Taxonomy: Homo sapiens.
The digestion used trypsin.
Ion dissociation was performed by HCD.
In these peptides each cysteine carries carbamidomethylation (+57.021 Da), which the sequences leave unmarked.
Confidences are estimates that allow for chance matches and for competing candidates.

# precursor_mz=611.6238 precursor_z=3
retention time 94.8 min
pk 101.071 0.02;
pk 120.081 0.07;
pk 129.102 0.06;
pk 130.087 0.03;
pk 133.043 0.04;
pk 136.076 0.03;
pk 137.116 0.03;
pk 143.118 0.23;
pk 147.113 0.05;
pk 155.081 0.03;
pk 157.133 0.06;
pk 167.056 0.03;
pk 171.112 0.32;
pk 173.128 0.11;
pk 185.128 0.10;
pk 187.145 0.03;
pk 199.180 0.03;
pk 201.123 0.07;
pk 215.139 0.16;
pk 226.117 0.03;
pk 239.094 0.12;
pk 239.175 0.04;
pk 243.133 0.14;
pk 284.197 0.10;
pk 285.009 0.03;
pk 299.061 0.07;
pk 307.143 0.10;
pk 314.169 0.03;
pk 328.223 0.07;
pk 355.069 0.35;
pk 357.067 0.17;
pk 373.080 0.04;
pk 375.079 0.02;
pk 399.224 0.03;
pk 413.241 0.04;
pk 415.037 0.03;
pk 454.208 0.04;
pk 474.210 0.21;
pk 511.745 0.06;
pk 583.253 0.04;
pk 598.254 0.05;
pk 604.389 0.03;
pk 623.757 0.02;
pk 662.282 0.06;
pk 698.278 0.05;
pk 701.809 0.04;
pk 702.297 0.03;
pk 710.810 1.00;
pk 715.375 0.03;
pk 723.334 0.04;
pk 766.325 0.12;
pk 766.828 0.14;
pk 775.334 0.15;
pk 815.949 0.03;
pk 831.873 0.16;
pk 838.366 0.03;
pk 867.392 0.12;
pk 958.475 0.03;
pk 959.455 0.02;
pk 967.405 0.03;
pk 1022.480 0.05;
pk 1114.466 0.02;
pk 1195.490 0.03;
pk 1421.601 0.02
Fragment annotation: y1 (147.11), y2 (307.14), y3 (454.21), y4 (583.25), y5 (698.28), y9 (1195.49), y9++ (598.25), y11++ (662.28), y12++ (710.81), y13++ (775.33), y14++ (831.87), y15++ (867.39), b2 (171.11), b3 (284.20), b4 (413.24), y1-H2O (129.10), y1-NH3 (130.09), y12-H2O++ (701.81), y12-NH3++ (702.30), y13-H2O++ (766.33), a2 (143.12), internal-PG (155.08), internal-AI-CO (157.13), internal-AI (185.13), internal-IE-CO (215.14), internal-PGA (226.12), internal-IE (243.13), internal-AIE (314.17), imm. F (120.08), imm. C(cam) (133.04), y13-H2O++ 13C (766.83)
Putative IDs: {"VAIEPGAPREN[+0.9840]DEFCK": 0.99}
Modified residues: deamidation on N11 | Precursor error: +4.6 ppm | Explained intensity: 65% | Cleavages seen: 11 of 15 | Protein's organism: Homo sapiens | Neutral mass: 1831.850 Da | Stretches of unproven order: G6-A7, P8-N11